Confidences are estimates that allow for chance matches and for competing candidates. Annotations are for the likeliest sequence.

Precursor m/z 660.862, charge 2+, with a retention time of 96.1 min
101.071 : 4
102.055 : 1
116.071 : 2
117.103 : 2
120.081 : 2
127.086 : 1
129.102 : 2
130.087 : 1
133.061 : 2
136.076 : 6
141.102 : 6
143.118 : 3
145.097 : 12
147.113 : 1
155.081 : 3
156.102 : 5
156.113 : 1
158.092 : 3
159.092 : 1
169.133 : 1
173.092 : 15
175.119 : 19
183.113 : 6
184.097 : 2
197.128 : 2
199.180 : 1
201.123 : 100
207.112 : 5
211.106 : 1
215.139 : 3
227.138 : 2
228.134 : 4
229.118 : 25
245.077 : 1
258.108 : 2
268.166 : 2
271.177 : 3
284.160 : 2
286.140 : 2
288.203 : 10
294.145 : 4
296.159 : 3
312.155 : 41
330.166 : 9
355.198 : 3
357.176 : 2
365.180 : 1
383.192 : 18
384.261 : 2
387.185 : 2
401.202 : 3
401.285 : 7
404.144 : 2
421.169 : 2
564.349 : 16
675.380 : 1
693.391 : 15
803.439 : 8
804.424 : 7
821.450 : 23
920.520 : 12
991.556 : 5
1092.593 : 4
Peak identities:
- 175.119: y1 +R
- 288.203: y2 +L
- 401.285: y3 +L
- 564.349: y4 +Y
- 693.391: y5 +E
- 821.450: y6 +Q
- 920.520: y7 +V
- 991.556: y8 +A
- 1092.593: y9 +T
- 229.118: b2 +DI
- 330.166: b3 +T
- 401.202: b4 +A
- 158.092: y1-NH3
- 271.177: y2-NH3
- 384.261: y3-NH3
- 675.380: y5-H2O
- 803.439: y6-H2O
- 804.424: y6-NH3
- 211.106: b2-H2O
- 312.155: b3-H2O
- 383.192: b4-H2O
- 201.123: a2
- 145.097: internal TA-CO
- 155.081: internal TA-H2O
- 173.092: internal TA
- 197.128: internal IT-H2O
- 215.139: internal IT
- 228.134: internal VQ
- 258.108: internal QE
- 357.176: internal VQE
- 421.169: internal QEY
- 101.071: Imm-Q
- 102.055: Imm-E
- 136.076: Imm-Y
Candidate: DITAVQEYLLR (secure)
Chemical formula: C59H97N15O19
Share of listed intensity explained: 84%
Bond coverage: 9 of 10
Protein: DNA-directed RNA polymerase subunit beta' (rpoC, A0A0B6AHY8)
Residues: 1039-1049
Protein's organism: Priestia megaterium
Measured neutral mass: 1319.709 Da
Residues whose order the peaks leave open: D1-I2

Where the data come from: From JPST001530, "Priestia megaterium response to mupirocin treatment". Species: Priestia megaterium NBRC 15308 = ATCC 14581. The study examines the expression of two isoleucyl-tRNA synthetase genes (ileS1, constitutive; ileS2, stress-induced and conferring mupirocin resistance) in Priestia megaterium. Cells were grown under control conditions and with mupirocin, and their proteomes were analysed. Experimental condition: strain: NBRC 15308 (ATCC 14581). Proteolytic enzyme: trypsin. Measured on Q Exactive.